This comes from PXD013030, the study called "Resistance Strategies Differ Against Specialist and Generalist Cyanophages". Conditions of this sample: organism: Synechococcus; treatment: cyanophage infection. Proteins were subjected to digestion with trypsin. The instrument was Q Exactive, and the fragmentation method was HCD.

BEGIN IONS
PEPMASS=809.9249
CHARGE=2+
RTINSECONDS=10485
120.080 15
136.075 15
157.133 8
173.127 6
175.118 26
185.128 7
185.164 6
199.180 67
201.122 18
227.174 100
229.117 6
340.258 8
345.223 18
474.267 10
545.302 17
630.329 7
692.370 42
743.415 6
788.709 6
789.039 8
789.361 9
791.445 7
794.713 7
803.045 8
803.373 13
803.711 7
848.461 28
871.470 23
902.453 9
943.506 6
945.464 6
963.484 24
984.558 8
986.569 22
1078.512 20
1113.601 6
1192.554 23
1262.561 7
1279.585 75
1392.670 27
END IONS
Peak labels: none made
Proposed peptides: no confident match